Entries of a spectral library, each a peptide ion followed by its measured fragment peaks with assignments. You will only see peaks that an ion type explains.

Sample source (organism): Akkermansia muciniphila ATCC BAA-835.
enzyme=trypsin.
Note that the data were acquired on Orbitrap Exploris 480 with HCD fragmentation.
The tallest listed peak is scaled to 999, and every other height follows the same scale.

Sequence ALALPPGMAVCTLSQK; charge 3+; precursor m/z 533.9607
104.053[263][M immonium] 129.102[212][y1-H2O] 130.086[42][y1-NH3] 143.118[104][int AV-CO] 147.113[101][y1]
155.082[45][int PG] 157.134[636][a2] 171.113[45][int AV] 183.149[53][int LP-CO] 185.129[531][b2]
211.144[45][int LP] 252.134[195][int PPG] 256.166[484][b3] 258.144[63][y2-NH3] 275.173[65][y2]
341.257[68][a4] 357.159[60][int PGMA] 362.204[240][y3] 369.250[85][b4] 383.174[137][int PPGM]
454.211[271][int PPGMA] 553.278[90][int PPGMAV] 567.787[154][y11++] 576.336[184][y5] 607.308[80][y12-H2O++]
616.312[999][y12++] 620.376[221][b7] 661.332[45][y6-H2O] 679.344[737][y6] 751.418[179][b8]
778.412[288][y7] 822.456[171][b9] 849.449[213][y8] 1037.512[92][y10] 1134.565[162][y11]
Probability correct: 0.99